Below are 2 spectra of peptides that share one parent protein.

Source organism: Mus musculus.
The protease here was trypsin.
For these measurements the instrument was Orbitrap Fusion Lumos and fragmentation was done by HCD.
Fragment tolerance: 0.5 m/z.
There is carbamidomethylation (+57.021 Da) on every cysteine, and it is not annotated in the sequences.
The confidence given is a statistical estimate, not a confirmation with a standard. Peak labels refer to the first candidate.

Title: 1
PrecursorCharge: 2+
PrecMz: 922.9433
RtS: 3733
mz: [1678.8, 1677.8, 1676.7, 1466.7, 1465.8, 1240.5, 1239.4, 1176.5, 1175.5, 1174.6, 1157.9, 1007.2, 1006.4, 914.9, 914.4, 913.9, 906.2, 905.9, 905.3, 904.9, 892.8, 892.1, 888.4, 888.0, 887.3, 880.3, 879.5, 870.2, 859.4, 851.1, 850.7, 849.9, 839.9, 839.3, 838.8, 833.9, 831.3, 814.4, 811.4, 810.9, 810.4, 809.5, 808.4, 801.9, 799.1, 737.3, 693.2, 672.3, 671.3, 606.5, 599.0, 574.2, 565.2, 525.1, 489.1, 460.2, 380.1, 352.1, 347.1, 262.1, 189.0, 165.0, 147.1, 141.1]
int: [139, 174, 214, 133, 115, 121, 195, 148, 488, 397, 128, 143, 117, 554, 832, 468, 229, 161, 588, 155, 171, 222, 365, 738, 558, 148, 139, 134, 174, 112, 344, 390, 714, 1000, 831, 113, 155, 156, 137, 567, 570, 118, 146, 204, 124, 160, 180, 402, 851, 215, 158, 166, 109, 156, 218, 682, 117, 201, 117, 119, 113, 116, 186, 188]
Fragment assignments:
y1+	147.1
y2+	262.1
y4+	460.2
y5+	574.2
y6+	671.3
y7+	808.4
y12+	1239.4
y14+	1465.8
y16++	810.4
y17+	1676.7
y17++	839.3
y18++	887.3
b5+	380.1
b7+	606.5
b13+	1174.6
b18++	849.9
a2+	141.1
a5+	352.1
p-H2O++	913.9
y6+ 13C	672.3
y12+ 13C	1240.5
y17+ 13C	1677.8
Peptide call: APGPGPEGSSSLHPNPTDK - high

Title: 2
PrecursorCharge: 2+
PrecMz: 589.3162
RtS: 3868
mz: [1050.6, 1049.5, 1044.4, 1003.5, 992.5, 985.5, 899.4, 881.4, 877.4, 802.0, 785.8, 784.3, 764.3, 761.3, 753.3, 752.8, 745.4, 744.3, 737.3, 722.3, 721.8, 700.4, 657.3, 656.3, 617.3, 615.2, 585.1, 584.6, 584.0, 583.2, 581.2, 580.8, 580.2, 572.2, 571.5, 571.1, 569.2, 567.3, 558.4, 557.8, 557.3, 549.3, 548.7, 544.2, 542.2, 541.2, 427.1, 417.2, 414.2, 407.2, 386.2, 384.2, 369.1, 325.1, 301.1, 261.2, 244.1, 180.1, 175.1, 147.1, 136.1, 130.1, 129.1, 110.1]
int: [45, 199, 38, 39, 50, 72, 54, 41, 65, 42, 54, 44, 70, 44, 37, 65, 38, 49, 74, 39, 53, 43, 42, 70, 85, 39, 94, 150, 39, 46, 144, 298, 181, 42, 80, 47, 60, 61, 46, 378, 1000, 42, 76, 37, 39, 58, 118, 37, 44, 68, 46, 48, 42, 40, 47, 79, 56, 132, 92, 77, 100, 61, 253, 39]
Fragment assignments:
y1+	175.1
y3+	417.2
y5+	617.3
y6+	764.3
y7+	877.4
y8+	992.5
y9+	1049.5
b3+	301.1
b4+	414.2
b7+	761.3
b9+	1003.5
b5-NH3+	544.2
b7-NH3+	744.3
b9-H2O+	985.5
a4+	386.2
p-H2O++	580.2
y9+ 13C	1050.6
Peptide call: KGDIM[Oxidation]TVLER - high

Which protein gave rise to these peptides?
Breast cancer anti-estrogen resistance protein 1 (Bcar1, Q61140).

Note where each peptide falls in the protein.
KGDIMTVLER (26-35), APGPGPEGSSSLHPNPTDK (614-632).

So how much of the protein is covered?
covered=29; length=874 residues; coverage=3%